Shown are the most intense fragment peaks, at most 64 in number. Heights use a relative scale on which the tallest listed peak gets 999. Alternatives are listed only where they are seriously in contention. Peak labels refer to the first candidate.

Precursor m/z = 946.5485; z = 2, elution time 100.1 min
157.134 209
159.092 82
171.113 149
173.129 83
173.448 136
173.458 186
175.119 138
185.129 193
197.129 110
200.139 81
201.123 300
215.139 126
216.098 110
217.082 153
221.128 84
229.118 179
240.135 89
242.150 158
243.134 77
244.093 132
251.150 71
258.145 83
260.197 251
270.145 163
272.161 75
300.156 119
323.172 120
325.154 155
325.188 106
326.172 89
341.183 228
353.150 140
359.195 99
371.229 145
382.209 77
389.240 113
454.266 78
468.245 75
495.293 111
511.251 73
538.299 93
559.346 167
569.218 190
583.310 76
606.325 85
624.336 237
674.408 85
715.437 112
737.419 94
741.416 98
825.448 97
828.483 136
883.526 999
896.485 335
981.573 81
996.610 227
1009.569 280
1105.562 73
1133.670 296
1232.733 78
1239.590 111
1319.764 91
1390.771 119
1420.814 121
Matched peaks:
y9 883.526
b9 896.485
internal IS 201.123
y11 1133.670
b10 1009.569
y2 260.197
b4-H2O 341.183
y10 996.610
a2 157.134
b2 185.129
y5 559.346
internal GI 171.113
y3-H2O 371.229
internal LT 215.139
y14 1420.814
internal GIE 300.156
b15 1390.771
y3 389.240
y7 715.437
internal PAGVGI 495.293
internal LT-H2O 197.129
internal PAGV 325.188
b4 359.195
b8-H2O 741.416
y13 1319.764
internal IS-CO 173.129
a10 981.573
y12 1232.733
b5-H2O 454.266
internal IE 243.134
internal PAGVG 382.209
b3 272.161
internal HL 251.150
Leading candidate: AISSLTSVHLPAGVGIEIK (99%)
Mods: none
Mass error: +2.4 ppm
Bond coverage: 14 of 18
Measured neutral mass: 1891.082 Da

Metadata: The sample derives from Fusobacterium nucleatum subsp. nucleatum ATCC 23726. Sample details: strain: ATCC 23726; material: cells; genome: NZ_CP028109.1. The protease used was trypsin. Instrument: Orbitrap Fusion, HCD.